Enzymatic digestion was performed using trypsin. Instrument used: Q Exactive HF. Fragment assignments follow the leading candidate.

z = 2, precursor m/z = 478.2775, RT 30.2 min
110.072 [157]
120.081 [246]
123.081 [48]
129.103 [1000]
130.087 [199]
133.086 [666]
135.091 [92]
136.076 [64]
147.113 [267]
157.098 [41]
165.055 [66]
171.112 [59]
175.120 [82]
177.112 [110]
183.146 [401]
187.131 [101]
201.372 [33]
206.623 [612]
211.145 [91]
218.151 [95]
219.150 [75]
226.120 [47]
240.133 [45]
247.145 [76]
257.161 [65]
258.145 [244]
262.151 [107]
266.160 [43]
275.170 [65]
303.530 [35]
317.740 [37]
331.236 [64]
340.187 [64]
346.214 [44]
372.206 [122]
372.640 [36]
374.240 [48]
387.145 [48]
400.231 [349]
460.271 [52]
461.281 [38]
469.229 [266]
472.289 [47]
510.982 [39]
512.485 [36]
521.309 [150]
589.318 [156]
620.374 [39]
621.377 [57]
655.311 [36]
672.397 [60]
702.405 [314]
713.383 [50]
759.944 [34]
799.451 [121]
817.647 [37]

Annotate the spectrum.
* 147.113 = y1+
* 218.151 = y2+
* 331.236 = y3+
* 460.271 = y4+
* 589.318 = y5+
* 702.405 = y6+
* 799.451 = y7+
* 400.231 = y7++
* 157.098 = b2+
* 130.087 = y1-NH3+
* 129.103 = a2+
* 340.187 = internal-PLE
* 469.229 = internal-PLEE

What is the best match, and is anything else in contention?
GVPLEEIAK (99%)

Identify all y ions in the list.
y1, y2, y3, y4, y5, y6 and y7.

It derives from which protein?
A-type ATP synthase subunit A (atpA, Q8U4A6), residues 966 to 974.